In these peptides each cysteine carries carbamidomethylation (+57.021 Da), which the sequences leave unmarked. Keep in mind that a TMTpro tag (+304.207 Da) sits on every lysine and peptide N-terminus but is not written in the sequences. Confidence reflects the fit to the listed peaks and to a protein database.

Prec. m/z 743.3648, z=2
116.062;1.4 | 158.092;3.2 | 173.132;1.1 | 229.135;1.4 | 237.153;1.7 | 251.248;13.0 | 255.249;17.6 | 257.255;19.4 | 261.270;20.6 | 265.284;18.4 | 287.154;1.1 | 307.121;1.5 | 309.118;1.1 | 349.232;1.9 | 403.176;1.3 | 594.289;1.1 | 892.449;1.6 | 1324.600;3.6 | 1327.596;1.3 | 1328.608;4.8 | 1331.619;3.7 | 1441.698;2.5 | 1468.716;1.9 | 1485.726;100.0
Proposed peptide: CESNTVTQSR (60%)
Fragment assignments: {"y(1)-NH3": 158.092, "y(5)-NH3^2": 287.154, "b(2)": 594.289, "y(8)": 892.449, "parent": 1485.726}

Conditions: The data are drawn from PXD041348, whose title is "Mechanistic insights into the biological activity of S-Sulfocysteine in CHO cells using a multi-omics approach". Sample origin: Cricetulus griseus. Cleavage enzyme: trypsin. Data were collected on timsTOF Pro.